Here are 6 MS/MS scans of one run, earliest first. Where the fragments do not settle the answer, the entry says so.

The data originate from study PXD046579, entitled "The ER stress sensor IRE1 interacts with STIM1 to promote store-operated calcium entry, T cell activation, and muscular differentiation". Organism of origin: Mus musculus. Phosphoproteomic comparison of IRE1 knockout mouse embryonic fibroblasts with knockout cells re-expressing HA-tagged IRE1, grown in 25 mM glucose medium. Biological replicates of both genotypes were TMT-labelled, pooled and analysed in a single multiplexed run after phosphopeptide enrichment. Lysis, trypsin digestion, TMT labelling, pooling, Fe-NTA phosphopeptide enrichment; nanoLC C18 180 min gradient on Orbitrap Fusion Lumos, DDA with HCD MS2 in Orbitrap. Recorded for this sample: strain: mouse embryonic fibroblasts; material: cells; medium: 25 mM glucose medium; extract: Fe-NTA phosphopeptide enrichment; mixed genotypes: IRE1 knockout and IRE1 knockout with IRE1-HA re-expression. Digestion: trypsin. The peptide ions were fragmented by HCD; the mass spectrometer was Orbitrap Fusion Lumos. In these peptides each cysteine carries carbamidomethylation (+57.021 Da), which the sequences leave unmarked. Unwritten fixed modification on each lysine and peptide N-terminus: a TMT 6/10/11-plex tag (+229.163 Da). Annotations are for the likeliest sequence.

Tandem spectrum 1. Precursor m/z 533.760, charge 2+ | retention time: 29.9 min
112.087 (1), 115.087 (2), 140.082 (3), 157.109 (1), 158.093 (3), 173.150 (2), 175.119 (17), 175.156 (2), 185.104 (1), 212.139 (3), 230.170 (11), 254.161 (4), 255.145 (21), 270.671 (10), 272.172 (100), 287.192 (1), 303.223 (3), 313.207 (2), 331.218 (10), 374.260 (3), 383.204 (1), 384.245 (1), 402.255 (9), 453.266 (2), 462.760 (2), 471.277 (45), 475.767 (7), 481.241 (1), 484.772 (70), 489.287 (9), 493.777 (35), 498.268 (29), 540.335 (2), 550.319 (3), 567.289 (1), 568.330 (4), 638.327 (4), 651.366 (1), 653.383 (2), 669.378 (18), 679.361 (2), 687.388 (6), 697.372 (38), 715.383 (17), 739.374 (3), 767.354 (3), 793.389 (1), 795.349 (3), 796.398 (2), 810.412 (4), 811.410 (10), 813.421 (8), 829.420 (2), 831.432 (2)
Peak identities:
  175.119 y1
  272.172 y2
  498.268 y4
  331.218 b1
  402.255 b2
  795.349 b5
  157.109 y1-H2O
  158.093 y1-NH3
  254.161 y2-H2O
  255.145 y2-NH3
  383.204 y3-H2O
  481.241 y4-NH3
  567.289 y5-H3PO4
  638.327 y6-H3PO4
  384.245 b2-H2O
  471.277 b3-H3PO4
  568.330 b4-H3PO4
  697.372 b5-H3PO4
  303.223 a1
  374.260 a2
  767.354 a5
  484.772 prec-H3PO4 2+
  112.087 immonium R-NH3
  230.170 cleaved tag
Interpretation: TAS(ph)PEPR
Chance of being right: 99%
Other contenders: none found

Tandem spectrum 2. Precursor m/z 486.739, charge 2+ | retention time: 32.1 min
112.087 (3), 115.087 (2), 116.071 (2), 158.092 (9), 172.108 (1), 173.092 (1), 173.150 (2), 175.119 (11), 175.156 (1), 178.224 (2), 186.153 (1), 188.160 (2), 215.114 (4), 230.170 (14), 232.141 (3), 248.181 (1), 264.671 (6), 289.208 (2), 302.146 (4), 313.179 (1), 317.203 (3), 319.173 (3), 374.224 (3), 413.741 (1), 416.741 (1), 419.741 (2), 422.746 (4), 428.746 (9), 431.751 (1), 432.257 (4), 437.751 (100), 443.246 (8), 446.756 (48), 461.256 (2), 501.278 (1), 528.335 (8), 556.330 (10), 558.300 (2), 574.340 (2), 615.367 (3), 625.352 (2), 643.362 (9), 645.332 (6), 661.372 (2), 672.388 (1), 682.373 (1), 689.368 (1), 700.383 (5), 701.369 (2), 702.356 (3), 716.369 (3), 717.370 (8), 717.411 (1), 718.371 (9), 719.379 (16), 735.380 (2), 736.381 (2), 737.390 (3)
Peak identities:
  175.119 y1
  232.141 y2
  319.173 y3
  432.257 y4
  317.203 b1
  374.224 b2
  158.092 y1-NH3
  215.114 y2-NH3
  302.146 y3-NH3
  501.278 y5-H3PO4
  558.300 y6-H3PO4
  443.246 b3-H3PO4
  556.330 b4-H3PO4
  643.362 b5-H3PO4
  700.383 b6-H3PO4
  289.208 a1
  437.751 prec-H3PO4 2+
  112.087 immonium R-NH3
  230.170 cleaved tag
Interpretation: SGS(ph)LSGR
Chance of being right: 98%
Other contenders: none found

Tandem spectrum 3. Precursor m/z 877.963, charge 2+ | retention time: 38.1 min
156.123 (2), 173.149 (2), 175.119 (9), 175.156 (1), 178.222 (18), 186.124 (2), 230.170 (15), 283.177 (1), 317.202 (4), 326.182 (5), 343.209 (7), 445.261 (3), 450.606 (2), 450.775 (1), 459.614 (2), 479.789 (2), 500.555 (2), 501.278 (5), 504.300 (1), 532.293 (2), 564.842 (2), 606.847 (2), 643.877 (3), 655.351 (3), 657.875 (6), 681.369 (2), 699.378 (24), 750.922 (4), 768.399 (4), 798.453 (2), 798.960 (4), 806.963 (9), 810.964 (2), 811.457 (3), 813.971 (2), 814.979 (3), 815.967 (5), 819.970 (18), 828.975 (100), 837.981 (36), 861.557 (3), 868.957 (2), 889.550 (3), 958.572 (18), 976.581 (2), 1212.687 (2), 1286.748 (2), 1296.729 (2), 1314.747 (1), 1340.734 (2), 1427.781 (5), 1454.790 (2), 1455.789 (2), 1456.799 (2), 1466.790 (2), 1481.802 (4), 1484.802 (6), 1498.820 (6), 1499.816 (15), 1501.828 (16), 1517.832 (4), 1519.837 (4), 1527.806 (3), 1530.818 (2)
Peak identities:
  175.119 y1
  343.209 y3
  501.278 y5
  699.378 y7
  317.202 b1
  445.261 b2
  532.293 b3
  889.550 b4
  326.182 y3-NH3
  681.369 y7-H2O
  768.399 y8-H3PO4
  1212.687 y10-H3PO4
  606.847 y10-H3PO4 2+
  958.572 b5-H3PO4
  1314.747 b9-H3PO4
  657.875 b9-H3PO4 2+
  504.300 a3
  861.557 a4
  828.975 prec-H3PO4 2+
  868.957 prec-H2O 2+
  230.170 cleaved tag
Interpretation: SQSKS(ph)PTGTPAR
Chance of being right: 98%
Other contenders: none found

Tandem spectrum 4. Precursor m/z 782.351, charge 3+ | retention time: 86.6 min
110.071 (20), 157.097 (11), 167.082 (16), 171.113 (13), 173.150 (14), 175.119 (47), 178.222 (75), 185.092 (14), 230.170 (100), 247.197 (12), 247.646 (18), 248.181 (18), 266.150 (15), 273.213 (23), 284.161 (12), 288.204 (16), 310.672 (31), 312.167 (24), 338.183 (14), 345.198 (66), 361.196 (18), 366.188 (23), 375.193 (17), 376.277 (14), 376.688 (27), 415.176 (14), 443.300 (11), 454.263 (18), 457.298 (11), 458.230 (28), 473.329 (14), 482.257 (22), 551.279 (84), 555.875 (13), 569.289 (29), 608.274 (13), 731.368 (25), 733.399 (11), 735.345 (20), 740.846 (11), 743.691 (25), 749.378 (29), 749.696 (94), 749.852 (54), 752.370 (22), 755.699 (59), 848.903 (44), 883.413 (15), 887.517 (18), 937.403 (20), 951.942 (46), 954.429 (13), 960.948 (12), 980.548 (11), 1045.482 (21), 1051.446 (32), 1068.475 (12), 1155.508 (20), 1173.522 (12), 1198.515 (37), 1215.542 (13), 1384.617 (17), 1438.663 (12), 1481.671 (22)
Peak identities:
  175.119 y1
  338.183 y2
  247.646 y3 2+
  312.167 y4 2+
  752.370 y5
  376.688 y5 2+
  954.429 y7
  1068.475 y8
  1215.542 y9
  608.274 y9 2+
  749.852 y12 2+
  848.903 y14 2+
  345.198 b1
  482.257 b2
  735.345 y5-NH3
  937.403 y7-NH3
  1051.446 y8-NH3
  1198.515 y9-NH3
  1384.617 y11-NH3
  1481.671 y12-NH3
  740.846 y12-H2O 2+
  883.413 y15-H3PO4 2+
  951.942 y16-H3PO4 2+
  551.279 b3-H3PO4
  749.378 b5-H3PO4
  375.193 b5-H3PO4 2+
  415.176 b5-H2O 2+
  454.263 a2
  749.696 prec-H3PO4 3+
  157.097 internal-PS-CO
  167.082 internal-PS-H2O
  185.092 internal-PS
  266.150 internal-PSV-H2O
  284.161 internal-PSV
  110.071 immonium H
  230.170 cleaved tag
Interpretation: DHS(ph)PTPSVFNSDEERYR
Chance of being right: 60%
Other contenders: DHSPT(ph)PSVFNSDEERYR, 40%

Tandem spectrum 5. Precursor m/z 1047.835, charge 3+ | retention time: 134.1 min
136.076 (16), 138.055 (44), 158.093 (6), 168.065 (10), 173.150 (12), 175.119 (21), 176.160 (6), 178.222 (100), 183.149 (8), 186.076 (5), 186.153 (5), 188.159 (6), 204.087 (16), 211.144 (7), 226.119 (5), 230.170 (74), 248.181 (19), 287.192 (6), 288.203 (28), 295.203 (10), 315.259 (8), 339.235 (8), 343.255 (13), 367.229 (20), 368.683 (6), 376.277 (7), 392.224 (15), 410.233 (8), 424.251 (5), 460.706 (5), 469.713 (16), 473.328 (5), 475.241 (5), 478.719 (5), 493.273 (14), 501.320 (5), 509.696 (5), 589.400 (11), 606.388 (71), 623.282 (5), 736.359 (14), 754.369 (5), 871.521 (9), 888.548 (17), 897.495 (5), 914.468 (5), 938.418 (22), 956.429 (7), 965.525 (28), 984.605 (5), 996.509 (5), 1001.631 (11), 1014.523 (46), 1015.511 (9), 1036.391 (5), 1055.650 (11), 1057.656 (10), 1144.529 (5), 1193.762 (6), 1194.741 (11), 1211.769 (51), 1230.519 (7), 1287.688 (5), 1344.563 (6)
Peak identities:
  175.119 y1
  589.400 y3
  295.203 y3 2+
  888.548 y6
  1001.631 y7
  501.320 y7 2+
  1211.769 y9
  606.388 y9 2+
  367.229 b1
  424.251 b2
  1036.391 b8
  158.093 y1-NH3
  871.521 y6-NH3
  984.605 y7-NH3
  1193.762 y9-H2O
  1194.741 y9-NH3
  493.273 b3-H3PO4
  736.359 b6-H3PO4
  368.683 b6-H3PO4 2+
  938.418 b8-H3PO4
  469.713 b8-H3PO4 2+
  509.696 b8-H2O 2+
  1230.519 b10-H3PO4
  1344.563 b11-H3PO4
  339.235 a1
  183.149 internal-PL-CO
  211.144 internal-PL
  136.076 immonium Y
  230.170 cleaved tag
Interpretation: HGS(ph)GADSDYENTQSGDPLLGLEGKR
Chance of being right: 75%
Other contenders: HGSGADS(ph)DYENTQSGDPLLGLEGKR, 20%

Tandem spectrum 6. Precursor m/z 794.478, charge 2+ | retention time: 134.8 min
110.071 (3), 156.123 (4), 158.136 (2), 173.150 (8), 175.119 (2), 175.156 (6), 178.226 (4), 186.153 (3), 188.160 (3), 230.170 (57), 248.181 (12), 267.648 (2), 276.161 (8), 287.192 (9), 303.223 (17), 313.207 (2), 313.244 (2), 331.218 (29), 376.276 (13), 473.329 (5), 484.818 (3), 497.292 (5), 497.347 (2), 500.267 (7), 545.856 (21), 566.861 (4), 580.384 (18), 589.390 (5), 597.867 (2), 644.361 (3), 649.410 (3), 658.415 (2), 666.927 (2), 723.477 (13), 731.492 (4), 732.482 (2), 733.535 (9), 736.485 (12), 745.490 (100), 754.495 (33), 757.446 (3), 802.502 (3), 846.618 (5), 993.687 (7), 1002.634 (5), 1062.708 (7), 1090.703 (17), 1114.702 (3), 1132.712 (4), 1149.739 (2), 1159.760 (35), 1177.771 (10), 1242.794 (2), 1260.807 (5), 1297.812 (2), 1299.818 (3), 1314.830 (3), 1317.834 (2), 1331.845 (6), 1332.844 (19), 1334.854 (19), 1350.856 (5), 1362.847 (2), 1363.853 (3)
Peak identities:
  376.276 y1
  733.535 y2
  846.618 y3
  993.687 y4
  497.347 y4 2+
  331.218 b1
  1062.708 y5-H3PO4
  1159.760 y6-H3PO4
  580.384 y6-H3PO4 2+
  497.292 b3-H3PO4
  644.361 b4-H3PO4
  757.446 b5-H3PO4
  1114.702 b6-H3PO4
  303.223 a1
  745.490 prec-H3PO4 2+
  230.170 cleaved tag
Interpretation: TPS(ph)FLKK
Chance of being right: 95%
Other contenders: none found